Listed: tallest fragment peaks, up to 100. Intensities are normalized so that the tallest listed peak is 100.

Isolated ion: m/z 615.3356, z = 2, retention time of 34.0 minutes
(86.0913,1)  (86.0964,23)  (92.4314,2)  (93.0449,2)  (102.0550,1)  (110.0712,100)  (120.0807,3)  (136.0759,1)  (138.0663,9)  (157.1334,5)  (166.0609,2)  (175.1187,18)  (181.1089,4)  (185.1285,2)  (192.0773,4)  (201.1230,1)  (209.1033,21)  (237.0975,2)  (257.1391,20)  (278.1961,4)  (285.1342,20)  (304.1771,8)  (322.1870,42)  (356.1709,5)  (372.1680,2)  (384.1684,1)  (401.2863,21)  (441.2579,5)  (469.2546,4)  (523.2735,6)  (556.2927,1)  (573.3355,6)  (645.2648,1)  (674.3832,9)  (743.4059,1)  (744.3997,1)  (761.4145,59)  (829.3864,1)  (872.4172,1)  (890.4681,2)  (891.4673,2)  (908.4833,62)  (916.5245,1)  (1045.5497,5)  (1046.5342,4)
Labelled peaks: 86.0964 -> imm. L/I, 110.0712 -> imm. H, 120.0807 -> imm. F, 157.1334 -> a2, 175.1187 -> y1, 181.1089 -> internal-AH-CO, 185.1285 -> b2, 209.1033 -> internal-AH, 257.1391 -> internal-HF-CO, 285.1342 -> internal-HF, 304.1771 -> b3-H2O, 322.1870 -> b3, 356.1709 -> internal-AHF, 372.1680 -> internal-HFS, 401.2863 -> y3, 441.2579 -> a4, 469.2546 -> b4, 523.2735 -> y9^2+, 556.2927 -> b5, 573.3355 -> y5, 674.3832 -> y6, 743.4059 -> y7-H2O, 761.4145 -> y7, 829.3864 -> b8, 890.4681 -> y8-H2O, 891.4673 -> y8-H2O isotope, 908.4833 -> y8, 1045.5497 -> y9
Likeliest peptide: IAHFSTGDLLR
Confidence: 0.99
Next best: nothing close
Modified residues: none | Formula: C55H88N16O16 | Calculated monoisotopic mass: 1228.6564 Da | Matched intensity: 92% | Bond coverage: 7 of 10 | Species: Helicobacter pylori | Observed mass: 1228.657 Da | Residues whose order the peaks leave open: I1-A2, G7-D8

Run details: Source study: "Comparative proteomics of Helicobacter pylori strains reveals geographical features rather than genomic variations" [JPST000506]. Sample conditions: organism: Helicobacter pylori. Protease for the digest: trypsin.